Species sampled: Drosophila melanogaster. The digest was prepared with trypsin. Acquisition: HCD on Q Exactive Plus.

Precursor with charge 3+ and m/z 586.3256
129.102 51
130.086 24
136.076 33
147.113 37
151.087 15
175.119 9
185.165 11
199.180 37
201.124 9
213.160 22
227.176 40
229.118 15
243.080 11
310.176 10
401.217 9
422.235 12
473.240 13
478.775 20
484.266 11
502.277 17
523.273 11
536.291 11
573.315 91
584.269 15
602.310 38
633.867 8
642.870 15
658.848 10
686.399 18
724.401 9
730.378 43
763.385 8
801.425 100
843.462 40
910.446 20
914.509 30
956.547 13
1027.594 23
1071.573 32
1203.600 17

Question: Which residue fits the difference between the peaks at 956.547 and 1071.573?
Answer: Gap 115.026: aspartate (D), residue mass 115.027.

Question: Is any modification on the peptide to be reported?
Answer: No, none to report.

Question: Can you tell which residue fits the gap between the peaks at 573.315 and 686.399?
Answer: For a gap of 113.084, the match is leucine or isoleucine (L/I), with residue mass 113.084.

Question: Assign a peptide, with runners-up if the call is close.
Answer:
1. RFPTAIDILKEYYK [99%]

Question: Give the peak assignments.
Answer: 801.425 is b7, 573.315 is b5, 129.102 is y1-H2O, 730.378 is y5, 843.462 is y6, 227.176 is internal IL, 199.180 is internal IL-CO, 147.113 is y1, 136.076 is immonium Y, 1071.573 is y8, 914.509 is b8, 130.086 is y1-NH3, 1027.594 is b9, 478.775 is y7++, 686.399 is b6, 502.277 is b4, 642.870 is b11++, 584.269 is y4-H2O, 229.118 is internal ID, 956.547 is y7, 473.240 is y3, 422.235 is y6++, 536.291 is y8++, 484.266 is b4-H2O, 310.176 is y2, 401.217 is b7++, 724.401 is b12++, 201.124 is internal ID-CO, 633.867 is b11-H2O++

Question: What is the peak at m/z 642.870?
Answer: Ion b11++ is the peak at m/z 642.870: the first 11 residues (RFPTAIDILKE), charge 2+.